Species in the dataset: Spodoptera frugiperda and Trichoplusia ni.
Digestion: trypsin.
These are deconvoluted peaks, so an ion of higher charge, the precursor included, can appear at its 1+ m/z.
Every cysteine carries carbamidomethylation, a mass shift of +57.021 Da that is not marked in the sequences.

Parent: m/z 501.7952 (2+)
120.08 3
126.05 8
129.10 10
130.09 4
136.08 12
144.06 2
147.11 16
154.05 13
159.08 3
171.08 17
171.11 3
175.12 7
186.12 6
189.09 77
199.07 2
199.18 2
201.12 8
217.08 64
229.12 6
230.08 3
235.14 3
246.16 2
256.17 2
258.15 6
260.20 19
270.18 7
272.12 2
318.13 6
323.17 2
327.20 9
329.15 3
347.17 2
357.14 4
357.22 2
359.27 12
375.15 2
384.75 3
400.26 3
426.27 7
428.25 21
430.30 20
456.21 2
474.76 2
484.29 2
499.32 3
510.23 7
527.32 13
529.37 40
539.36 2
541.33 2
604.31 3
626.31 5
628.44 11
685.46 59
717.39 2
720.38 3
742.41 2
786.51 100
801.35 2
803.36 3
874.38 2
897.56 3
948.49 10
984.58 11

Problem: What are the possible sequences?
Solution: SETGVVAVLK
Reliability: high, 99%

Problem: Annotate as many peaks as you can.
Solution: 786.51 -> y8; 189.09 -> a2; 217.08 -> b2; 685.46 -> y7; 529.37 -> y5; 430.30 -> y4; 260.20 -> y2; 147.11 -> y1; 359.27 -> y3; 628.44 -> y6; 129.10 -> y1-H2O; 327.20 -> int. GVVA; 270.18 -> int. VVA; 318.13 -> b3; 258.15 -> int. TGV; 626.31 -> b7-H2O; 130.09 -> y1-NH3; 357.14 -> b4-H2O; 384.75 -> y8-H2O 2+; 159.08 -> int. TG; 171.11 -> int. VA; 456.21 -> b5-H2O; 256.17 -> int. GVV; 375.15 -> b4; 199.07 -> b2-H2O; 357.22 -> int. TGVV

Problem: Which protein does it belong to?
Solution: KH homology domain-containing protein 4 (LOC118274062, A0A9R0EPH5, Spodoptera frugiperda), residues 40 to 49 (not unique: other genes encoding it, 2).